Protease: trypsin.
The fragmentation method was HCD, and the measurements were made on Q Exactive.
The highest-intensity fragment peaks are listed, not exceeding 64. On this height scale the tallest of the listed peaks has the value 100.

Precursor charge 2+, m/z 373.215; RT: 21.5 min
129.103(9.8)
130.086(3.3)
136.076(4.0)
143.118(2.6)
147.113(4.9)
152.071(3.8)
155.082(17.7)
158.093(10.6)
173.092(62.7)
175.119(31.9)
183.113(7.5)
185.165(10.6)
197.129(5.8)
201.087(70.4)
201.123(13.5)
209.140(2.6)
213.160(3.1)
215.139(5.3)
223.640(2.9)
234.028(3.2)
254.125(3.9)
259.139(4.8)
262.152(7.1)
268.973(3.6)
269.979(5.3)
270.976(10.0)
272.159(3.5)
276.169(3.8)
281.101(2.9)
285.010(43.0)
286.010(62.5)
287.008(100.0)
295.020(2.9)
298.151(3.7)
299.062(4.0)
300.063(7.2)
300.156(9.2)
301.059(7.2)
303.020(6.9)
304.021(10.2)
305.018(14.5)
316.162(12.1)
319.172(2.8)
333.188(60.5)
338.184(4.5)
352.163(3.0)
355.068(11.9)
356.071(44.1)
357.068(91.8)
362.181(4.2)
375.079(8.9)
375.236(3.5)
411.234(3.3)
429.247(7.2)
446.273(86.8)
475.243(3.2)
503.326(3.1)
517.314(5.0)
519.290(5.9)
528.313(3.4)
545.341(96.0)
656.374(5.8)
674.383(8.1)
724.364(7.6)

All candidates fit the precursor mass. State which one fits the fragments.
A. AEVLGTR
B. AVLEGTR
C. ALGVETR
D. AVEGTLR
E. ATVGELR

A, which is AEVLGTR.

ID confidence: firm
Marked peaks: y_1-NH3 at 158.093 | a_2 at 173.092 | y_1 at 175.119 | VL-CO internal at 185.165 | b_2 at 201.087 | VL internal at 213.160 | y_4^2+ at 223.640 | y_2-NH3 at 259.139 | a_3 at 272.159 | y_2 at 276.169 | b_3 at 300.156 | y_3-NH3 at 316.162 | y_3 at 333.188 | y_4-NH3 at 429.247 | y_4 at 446.273 | y_5-NH3 at 528.313 | y_5 at 545.341 | y_6-H2O at 656.374 | y_6 at 674.383